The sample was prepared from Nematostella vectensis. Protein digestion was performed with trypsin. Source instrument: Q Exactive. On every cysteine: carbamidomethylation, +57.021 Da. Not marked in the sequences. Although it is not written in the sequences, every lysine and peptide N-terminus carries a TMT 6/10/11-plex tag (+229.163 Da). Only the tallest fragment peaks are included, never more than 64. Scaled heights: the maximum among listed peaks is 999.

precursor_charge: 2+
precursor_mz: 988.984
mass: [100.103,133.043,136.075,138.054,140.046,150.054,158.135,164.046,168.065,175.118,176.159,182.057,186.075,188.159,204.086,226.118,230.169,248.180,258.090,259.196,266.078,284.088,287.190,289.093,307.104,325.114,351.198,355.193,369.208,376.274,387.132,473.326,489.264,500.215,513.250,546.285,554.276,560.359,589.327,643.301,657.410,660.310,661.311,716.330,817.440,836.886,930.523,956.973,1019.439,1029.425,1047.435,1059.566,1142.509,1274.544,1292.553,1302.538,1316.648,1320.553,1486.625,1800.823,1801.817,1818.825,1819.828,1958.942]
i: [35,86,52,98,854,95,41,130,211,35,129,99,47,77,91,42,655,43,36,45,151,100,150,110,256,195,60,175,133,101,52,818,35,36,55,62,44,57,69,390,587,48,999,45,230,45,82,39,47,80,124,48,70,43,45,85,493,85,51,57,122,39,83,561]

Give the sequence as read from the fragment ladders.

Precursor neutral mass is 1975.953 Da (m/z 988.984, charge state 2+).

For the y series, read from the C-terminus and start from water plus a proton (19.018):
y1 376.274: +357.256 = K(+229.16)
y2 473.326: +97.052 = P
y3 560.359: +87.033 = S
y4 657.410: +97.051 = P
y5 817.440: +160.030 = C(+57.02)
y6 930.523: +113.083 = L/I
y7 1059.566: +129.043 = E
y9 1316.648: +257.082 = possibly C(+57.02) + P, or E + Q (order not shown)
Going from the last y ion to the whole peptide (MH+): 660.31 = a gap that this step does not resolve

b-ion series, N-terminus onward, starting at 1.007 (a proton):
b1 287.190: +286.183 = G with the terminal +229.16
b? 489.264: +202.074 = possibly A + M, or D + S (order not shown)
b? 546.285: +57.021 = G
b? 661.311: +115.026 = D
b? 1047.435: +386.124 = a gap that this step does not resolve
b? 1320.553: +273.118 = possibly C(+57.02) + L/I, or S + W (order not shown)

Sequence with mass gaps: G[gap 202.074]GD[gap 257.082]ELCPSPK. Mass does not tell L from I, so L stands for either.

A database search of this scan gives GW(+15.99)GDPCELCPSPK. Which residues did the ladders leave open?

202.074 Da is W(+15.99), whose residues add up to 202.074.
257.082 Da is PC(+57.02), whose residues add up to 257.083.
The peptide's calculated mass is 1975.954 Da.

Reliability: 90%
Fragment annotation: C(cam) immonium (133.043) | cleaved tag (230.169) | int PC (258.090) | a1 (259.196) | b1 (287.190) | y1 (376.274) | int PCE (387.132) | y2 (473.326) | b2 (489.264) | int PCEL (500.215) | b3 (546.285) | y3 (560.359) | b4-H2O (643.301) | y4 (657.410) | b4 (661.311) | y5 (817.440) | y12-H2O(2+) (836.886) | y6 (930.523) | a7 (1019.439) | b7-H2O (1029.425) | b7 (1047.435) | y7 (1059.566) | b8-H2O (1142.509) | a9 (1292.553) | b9-H2O (1302.538) | y9 (1316.648) | b9 (1320.553) | b11-H2O (1486.625)